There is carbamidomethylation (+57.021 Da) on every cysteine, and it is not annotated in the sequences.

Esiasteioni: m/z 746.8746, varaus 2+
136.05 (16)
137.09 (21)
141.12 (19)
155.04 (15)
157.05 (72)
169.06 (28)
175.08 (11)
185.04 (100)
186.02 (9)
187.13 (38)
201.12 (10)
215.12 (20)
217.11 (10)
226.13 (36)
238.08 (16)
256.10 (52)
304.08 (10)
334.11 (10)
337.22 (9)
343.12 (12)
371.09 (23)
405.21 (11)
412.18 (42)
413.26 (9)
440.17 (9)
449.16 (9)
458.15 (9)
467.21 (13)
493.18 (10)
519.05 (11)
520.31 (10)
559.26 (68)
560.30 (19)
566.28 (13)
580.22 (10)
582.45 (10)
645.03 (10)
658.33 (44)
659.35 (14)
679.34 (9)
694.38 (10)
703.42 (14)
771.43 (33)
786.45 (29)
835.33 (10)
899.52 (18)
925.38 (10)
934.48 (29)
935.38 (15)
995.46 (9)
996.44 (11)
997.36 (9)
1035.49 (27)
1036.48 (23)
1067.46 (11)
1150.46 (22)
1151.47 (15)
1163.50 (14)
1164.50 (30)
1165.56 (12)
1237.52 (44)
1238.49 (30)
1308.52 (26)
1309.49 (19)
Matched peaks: 136.05 immonium Y, 137.09 y1-H2O, 155.04 y1, 157.05 a2, 185.04 b2, 226.13 y2, 238.08 b3-H2O, 256.10 b3, 343.12 b4, 412.18 y4, 413.26 y4+i, 440.17 b5-H2O, 458.15 b5, 559.26 y5, 560.30 y5+i, 658.33 y6, 659.35 y6+i, 703.42 y13²⁺, 771.43 y7, 835.33 b8, 934.48 y8, 935.38 y8+i, 1035.49 y9, 1150.46 y10, 1151.47 y10+i, 1237.52 y11, 1238.49 y11+i, 1308.52 y12, 1309.49 y12+i
Proposed peptides:
1. SPASDTYIVFGEAK(+8.01) (confidence 0.99)
PTMs: a heavy SILAC label on K14
Share of listed intensity explained: 63%
Species: Homo sapiens
Neutral mass: 1491.735 Da

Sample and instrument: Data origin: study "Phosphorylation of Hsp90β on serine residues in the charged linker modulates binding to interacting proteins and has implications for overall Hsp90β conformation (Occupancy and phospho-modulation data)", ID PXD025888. Sample from Homo sapiens. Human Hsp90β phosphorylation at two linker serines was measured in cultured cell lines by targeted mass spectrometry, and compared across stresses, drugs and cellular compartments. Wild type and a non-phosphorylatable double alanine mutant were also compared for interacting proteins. Spectra were acquired on Orbitrap Fusion. Fragment m/z values are accurate only to about 0.5.